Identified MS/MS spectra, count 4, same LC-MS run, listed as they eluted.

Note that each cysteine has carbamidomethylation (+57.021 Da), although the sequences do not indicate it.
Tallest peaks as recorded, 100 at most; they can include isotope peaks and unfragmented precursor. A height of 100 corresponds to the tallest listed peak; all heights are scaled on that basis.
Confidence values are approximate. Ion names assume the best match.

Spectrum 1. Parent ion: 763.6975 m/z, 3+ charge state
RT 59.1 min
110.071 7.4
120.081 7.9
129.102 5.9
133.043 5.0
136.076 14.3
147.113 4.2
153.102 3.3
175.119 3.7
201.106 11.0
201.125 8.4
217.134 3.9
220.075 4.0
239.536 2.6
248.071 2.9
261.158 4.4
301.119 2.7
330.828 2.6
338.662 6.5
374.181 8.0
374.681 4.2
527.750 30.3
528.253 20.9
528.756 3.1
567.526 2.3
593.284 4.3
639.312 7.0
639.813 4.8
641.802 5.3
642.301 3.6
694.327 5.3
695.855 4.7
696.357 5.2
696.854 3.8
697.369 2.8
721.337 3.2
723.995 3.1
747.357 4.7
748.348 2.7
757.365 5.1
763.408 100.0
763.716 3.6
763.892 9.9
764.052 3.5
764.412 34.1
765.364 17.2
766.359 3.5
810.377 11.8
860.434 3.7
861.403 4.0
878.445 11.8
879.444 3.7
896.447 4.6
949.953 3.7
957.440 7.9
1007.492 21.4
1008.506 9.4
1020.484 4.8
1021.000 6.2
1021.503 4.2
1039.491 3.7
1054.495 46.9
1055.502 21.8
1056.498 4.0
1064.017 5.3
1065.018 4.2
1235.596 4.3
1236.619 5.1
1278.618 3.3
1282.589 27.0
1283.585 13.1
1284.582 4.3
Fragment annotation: y1 +R 175.119, y7 810.377, y8 +F 957.440, y9 +P 1054.495, y9(2+) 527.750, y11 +PM 1282.589, y11(2+) 641.802, y17(3+) 642.301, b5 593.284, b6 +T 694.327, b7 +A 765.364, b8 +L 878.445, b9 +E 1007.492, b11 +PM 1235.596, b6-H2O(2+) 338.662, b7-H2O 747.357, b7-NH3 748.348, b7-H2O(2+) 374.181, b8-H2O 860.434, Imm-H 110.071, Imm-F 120.081, b7-H2O(2+) 13C 374.681, y9(2+) 13C 528.253, y9(2+) 13C2 528.756, b8 13C 879.444, y9 13C 1055.502, y9 13C2 1056.498, y11 13C 1283.585, y11 13C2 1284.582
Peptide call: HNLNNTALEPMPFGQESSFR (confidence 0.90)

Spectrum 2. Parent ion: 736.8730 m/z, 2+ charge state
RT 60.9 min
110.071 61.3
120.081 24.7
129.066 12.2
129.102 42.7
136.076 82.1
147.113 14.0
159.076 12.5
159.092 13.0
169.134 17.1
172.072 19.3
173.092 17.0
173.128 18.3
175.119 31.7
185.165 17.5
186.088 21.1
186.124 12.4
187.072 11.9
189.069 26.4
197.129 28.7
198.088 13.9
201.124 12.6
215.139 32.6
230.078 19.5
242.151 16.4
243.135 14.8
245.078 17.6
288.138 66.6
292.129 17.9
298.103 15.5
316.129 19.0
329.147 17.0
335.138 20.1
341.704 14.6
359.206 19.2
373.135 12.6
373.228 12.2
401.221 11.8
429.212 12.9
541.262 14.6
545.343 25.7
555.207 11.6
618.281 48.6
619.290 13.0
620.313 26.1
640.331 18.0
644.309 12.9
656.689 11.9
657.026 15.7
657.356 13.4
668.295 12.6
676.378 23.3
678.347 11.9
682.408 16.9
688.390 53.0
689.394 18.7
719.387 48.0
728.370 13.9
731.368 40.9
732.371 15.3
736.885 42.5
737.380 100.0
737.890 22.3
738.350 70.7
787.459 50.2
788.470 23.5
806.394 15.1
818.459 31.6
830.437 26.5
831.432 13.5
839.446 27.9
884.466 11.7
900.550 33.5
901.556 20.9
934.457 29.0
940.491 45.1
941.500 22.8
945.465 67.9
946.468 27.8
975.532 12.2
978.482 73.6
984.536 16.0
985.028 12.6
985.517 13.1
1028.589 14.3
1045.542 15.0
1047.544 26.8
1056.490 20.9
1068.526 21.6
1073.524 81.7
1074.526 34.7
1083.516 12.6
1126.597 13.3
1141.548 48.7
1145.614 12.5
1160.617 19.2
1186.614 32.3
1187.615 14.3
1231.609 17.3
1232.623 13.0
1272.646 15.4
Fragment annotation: y1 +K 147.113, y6 688.390, y7 +V 787.459, y8 +L 900.550, y9 +Q 1028.589, y11 +DE 1272.646, y1-H2O 129.102, b3-H2O 298.103, b5-H2O 555.207, b6-H2O 668.295, a2 173.092, p-NH3(2+) 728.370, p(2+) 736.885, y6 13C 689.394, y8 13C 901.556
Peptide call: EADEQLVAEVIEK (confidence 0.90)
Probably co-isolated: EIYQTYGFLPSR/2 at m/z 737.37, with y1 175.119, b2 243.135, y3 359.206, y6 676.378, y7 839.446, y8 940.491, y10 1231.609

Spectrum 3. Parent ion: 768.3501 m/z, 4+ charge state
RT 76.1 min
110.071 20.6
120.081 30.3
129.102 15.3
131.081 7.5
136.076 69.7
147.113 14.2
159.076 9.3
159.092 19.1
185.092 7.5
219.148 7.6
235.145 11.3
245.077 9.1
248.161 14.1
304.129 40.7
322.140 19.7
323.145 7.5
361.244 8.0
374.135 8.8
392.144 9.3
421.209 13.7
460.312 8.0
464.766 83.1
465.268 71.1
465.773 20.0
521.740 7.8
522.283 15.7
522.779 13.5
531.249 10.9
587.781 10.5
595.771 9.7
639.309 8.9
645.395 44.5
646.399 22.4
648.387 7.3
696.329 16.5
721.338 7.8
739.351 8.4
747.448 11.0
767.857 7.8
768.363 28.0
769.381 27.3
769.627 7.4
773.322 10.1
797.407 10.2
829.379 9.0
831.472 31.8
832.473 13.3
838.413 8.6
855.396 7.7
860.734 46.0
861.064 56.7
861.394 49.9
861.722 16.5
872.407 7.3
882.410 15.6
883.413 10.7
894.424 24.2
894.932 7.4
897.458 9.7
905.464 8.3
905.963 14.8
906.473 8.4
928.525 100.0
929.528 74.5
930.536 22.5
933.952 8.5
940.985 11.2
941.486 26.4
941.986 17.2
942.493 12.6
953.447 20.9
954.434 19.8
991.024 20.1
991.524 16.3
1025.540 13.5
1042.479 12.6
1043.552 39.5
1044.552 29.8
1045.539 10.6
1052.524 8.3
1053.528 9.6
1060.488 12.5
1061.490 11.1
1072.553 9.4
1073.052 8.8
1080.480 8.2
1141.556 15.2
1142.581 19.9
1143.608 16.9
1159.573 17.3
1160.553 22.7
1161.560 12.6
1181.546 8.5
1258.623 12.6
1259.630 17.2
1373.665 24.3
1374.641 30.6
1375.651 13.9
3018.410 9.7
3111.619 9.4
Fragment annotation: y1 +K 147.113, y7 797.407, y16(2+) 933.952, y22(3+) 860.734, b2 +ED 245.077, b3 +F 392.144, y1-H2O 129.102, b3-H2O 374.135, Imm-H 110.071, Imm-F 120.081, Imm-Y 136.076, y22(3+) 13C 861.064, y22(3+) 13C2 861.394, y22(3+) 13C3 861.722
Peptide call: EDFVPSNHFMPIHEYSEDVDSLTSFK (confidence 0.90)
Probably co-isolated: ASYVAWGHSTVVDPWGQVLTK/3 at m/z 767.73, with b2 159.076, y2 248.161, b3 322.140, y3 361.244, b4 421.209, y4 460.312, y6 645.395, y7 831.472, b8 872.407, y8 928.525, y9 1043.552, b10 1060.488, b12 1258.623

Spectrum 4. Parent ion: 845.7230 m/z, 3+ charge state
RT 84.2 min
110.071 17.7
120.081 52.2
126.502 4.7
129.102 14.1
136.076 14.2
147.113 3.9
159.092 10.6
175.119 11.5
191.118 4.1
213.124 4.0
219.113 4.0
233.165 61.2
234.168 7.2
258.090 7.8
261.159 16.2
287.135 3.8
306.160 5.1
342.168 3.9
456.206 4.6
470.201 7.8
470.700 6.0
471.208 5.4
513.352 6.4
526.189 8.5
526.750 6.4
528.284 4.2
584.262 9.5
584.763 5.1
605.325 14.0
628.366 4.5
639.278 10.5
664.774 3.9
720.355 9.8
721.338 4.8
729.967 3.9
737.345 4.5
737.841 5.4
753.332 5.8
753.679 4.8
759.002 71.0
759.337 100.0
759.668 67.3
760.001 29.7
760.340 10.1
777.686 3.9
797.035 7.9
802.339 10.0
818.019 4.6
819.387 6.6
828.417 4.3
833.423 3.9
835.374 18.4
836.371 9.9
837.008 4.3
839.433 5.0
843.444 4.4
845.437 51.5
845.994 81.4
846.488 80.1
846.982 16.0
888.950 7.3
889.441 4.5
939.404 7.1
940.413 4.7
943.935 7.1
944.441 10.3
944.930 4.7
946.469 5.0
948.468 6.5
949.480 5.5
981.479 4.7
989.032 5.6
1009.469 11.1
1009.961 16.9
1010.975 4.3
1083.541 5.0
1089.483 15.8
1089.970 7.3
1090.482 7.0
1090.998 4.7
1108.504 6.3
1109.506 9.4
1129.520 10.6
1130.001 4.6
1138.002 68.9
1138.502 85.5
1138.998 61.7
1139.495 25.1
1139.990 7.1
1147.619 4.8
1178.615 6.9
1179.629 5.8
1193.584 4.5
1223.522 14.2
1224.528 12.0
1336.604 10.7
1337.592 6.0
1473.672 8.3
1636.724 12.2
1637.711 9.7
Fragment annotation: y1 +R 175.119, y2 +M 306.160, y4 +WL 605.325, y5 +D 720.355, y6 +D 835.374, y7 +I 948.468, y8 +C 1108.504, y9 +D 1223.522, y10 +L 1336.604, y11 +H 1473.672, y11(2+) 737.345, y12 +Y 1636.724, y14(2+) +HI 943.935, y15(2+) +M 1009.469, y16(2+) +C 1089.483, y17(2+) +P 1138.002, y17(3+) 759.002, b2 +FL 261.159, a2 233.165, internal-PC 258.090, internal-PCMH 526.189, internal-PCMHI 639.278, internal-PCMHIY 802.339, Imm-H 110.071, Imm-F 120.081, Imm-Y 136.076, Imm-W 159.092, a2 13C 234.168, y11(2+) 13C 737.841, y17(3+) 13C 759.337, y17(3+) 13C2 759.668, y17(3+) 13C3 760.001, y6 13C 836.371, y14(2+) 13C 944.441, y17(2+) 13C 1138.502, y17(2+) 13C2 1138.998, y17(2+) 13C3 1139.495, y9 13C 1224.528
Peptide call: FLPCMHIYHLDCIDDWLMR (confidence 0.99)

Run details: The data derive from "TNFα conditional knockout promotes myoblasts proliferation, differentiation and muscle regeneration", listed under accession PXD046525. The sample originates from Mus musculus. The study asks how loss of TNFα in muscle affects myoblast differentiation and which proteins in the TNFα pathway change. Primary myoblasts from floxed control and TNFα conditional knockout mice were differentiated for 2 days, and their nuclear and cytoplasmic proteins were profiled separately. The sample: material: primary myoblasts; genotype: floxed control (Tnf flox); time: 2 days differentiation; extract: cytoplasmic protein fraction. Proteins were cut into peptides with trypsin. Fragmentation: HCD; instrument: Orbitrap Exploris 480.